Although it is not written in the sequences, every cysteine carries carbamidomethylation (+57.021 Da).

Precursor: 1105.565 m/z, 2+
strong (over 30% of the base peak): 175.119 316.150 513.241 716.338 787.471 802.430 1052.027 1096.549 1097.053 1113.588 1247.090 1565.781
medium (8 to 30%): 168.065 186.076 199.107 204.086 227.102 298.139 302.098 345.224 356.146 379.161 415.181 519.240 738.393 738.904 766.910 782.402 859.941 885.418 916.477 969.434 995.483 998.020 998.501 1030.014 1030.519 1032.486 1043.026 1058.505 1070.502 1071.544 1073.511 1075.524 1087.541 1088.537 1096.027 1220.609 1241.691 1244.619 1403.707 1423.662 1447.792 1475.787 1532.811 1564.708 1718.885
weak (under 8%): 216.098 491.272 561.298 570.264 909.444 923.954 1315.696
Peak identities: y1 = 175.119, b2 = 216.098, int. SVE-H2O = 298.139, int. SVE = 316.150, b3 = 379.161, y5 = 561.298, y13²⁺ = 738.393, y14²⁺ = 766.910, y7 = 787.471, y15²⁺ = 802.430, y16²⁺ = 859.941, y17²⁺ = 916.477, b9 = 969.434, y18²⁺ = 998.020, prec-H2O²⁺ = 1096.549, prec-NH3²⁺ = 1097.053, y10 = 1113.588, y11 = 1241.691, b13 = 1423.662, y13 = 1475.787, y14 = 1532.811, y16 = 1718.885
Matches:
1) NTYIDAGPHKPNDLIASVER - confident
Chemical formula: C96H152N28O32
Bonds covered: 11 of 19
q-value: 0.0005
Observed mass: 2209.115 Da
Order not shown by the fragments: N1-T2, P8-H9, P11-D13, A16-E19

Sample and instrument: Experimental condition: organism: Synechococcus; treatment: cyanophage infection. The proteins were cleaved with trypsin. Peptides were fragmented with HCD and the spectra were recorded on Q Exactive.